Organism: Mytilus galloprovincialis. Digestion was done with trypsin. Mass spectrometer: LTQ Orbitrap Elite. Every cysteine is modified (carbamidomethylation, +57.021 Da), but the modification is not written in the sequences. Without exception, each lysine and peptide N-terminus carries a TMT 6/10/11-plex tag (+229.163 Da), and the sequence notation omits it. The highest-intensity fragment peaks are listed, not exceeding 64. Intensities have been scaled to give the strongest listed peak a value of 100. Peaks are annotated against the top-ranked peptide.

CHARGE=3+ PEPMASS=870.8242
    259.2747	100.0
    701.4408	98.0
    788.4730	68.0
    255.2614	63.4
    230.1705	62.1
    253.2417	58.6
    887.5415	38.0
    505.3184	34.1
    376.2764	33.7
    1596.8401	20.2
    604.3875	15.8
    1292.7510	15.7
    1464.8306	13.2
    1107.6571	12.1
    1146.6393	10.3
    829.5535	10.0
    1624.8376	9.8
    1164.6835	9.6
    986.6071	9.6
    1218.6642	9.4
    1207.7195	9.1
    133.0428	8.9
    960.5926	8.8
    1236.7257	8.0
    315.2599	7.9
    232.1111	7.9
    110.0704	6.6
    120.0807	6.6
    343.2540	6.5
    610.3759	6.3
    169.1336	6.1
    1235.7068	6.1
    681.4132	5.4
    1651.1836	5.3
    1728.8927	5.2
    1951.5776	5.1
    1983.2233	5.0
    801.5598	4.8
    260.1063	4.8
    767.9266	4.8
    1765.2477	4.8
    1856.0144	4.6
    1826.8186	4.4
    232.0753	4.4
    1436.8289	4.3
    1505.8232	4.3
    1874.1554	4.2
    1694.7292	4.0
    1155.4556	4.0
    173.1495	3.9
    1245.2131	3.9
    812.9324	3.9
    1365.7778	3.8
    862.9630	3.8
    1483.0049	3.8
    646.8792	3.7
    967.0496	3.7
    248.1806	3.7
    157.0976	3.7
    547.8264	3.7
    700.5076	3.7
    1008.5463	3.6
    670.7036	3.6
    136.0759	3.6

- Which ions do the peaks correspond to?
  376.2764 [y1 +K], 505.3184 [y2 +E], 604.3875 [y3 +V], 701.4408 [y4 +P], 788.4730 [y5 +S], 887.5415 [y6 +V], 986.6071 [y7 +V], 1146.6393 [y8 +C], 343.2540 [b1 +L], 700.5076 [b2 +K], 829.5535 [b3 +E], 960.5926 [b4 +M], 1107.6571 [b5 +F], 1164.6835 [b6 +G], 1235.7068 [b7 +A], 1292.7510 [b8 +G], 646.8792 [b8++], 1464.8306 [b10 +TA], 1624.8376 [b11 +C], 812.9324 [b11++], 315.2599 [a1], 801.5598 [a3], 1207.7195 [a7], 1436.8289 [a10], 232.0753 [int(AC)], 232.1111 [int(CV-CO)], 260.1063 [int(CV)], 120.0807 [imm(F)], 133.0428 [imm(C(cam))], 230.1705 [tag ion]

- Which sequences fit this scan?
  {"LKEMFGAGTACVVSPVEK": "99%"}

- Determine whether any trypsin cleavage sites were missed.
  1, namely after K2.

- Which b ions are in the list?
  b1, b2, b3, b4, b5, b6, b7, b8, b10 and b11.

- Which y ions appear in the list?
  y1, y2, y3, y4, y5, y6, y7 and y8.